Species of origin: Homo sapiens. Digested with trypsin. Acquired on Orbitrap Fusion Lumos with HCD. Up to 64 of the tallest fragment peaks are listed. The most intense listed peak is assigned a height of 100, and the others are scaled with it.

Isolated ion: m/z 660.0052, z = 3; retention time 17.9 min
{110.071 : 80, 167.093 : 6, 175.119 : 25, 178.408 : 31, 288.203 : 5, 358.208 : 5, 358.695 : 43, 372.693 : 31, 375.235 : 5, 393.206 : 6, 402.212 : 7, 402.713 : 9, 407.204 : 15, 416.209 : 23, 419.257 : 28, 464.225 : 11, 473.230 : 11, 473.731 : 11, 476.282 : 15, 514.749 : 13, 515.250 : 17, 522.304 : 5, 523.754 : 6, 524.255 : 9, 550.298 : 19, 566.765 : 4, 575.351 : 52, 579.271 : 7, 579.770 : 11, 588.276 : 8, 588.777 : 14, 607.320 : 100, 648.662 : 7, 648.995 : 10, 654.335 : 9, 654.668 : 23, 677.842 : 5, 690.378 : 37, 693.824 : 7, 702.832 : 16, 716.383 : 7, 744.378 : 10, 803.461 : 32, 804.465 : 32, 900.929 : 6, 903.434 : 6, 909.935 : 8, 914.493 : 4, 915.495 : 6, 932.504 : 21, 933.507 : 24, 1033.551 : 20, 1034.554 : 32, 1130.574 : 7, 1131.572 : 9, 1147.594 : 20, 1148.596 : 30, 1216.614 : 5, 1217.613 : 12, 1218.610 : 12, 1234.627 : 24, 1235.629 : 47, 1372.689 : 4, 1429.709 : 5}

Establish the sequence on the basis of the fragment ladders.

At charge 3+, a precursor m/z of 660.0052 gives a neutral mass of 1976.994 Da.

y series read C-terminus first; origin at water plus a proton (19.018):
y1 175.119: +156.101 = R
y2 288.203: +113.084 = L/I
y3 375.235: +87.032 = S
y4 476.282: +101.047 = T
y5 575.351: +99.069 = V
y6 690.378: +115.027 = D
y7 803.461: +113.083 = L/I
y8 932.504: +129.043 = E
y9 1033.551: +101.047 = T
y10 1147.594: +114.043 = N
y11 1234.627: +87.033 = S
Step from the last y ion to MH+: 743.37 = residues not identified by this step

b series, N-terminal end first, starting from the mass of a proton (1.007):
b1 419.257: +418.250 = N with the terminal +304.21
b2 550.298: +131.041 = M
b3 607.320: +57.022 = G
b4 744.378: +137.058 = H

Peptide match (+304.21)-NMGHSNTEIDVTSLR; calc. mass 1976.991 Da. These steps cannot tell L from I.

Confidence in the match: secure
Fragment assignments: 110.071 immonium H; 175.119 y1; 288.203 y2; 358.208 y3-NH3; 372.693 b4++; 375.235 y3; 407.204 b5-H2O++; 416.209 b5++; 419.257 b1; 464.225 b6-H2O++; 473.230 b6++; 473.731 b6++ isotope; 476.282 y4; 514.749 b7-H2O++; 522.304 a2; 523.754 b7++; 550.298 b2; 575.351 y5; 579.271 b8-H2O++; 588.276 b8++; 607.320 b3; 654.335 precursor-NH3+++; 690.378 y6; 693.824 b10-NH3++; 716.383 a4; 744.378 b4; 803.461 y7; 804.465 y7 isotope; 914.493 y8-H2O; 932.504 y8; 933.507 y8 isotope; 1033.551 y9; 1130.574 y10-NH3; 1131.572 y10-NH3 isotope; 1147.594 y10; 1216.614 y11-H2O; 1234.627 y11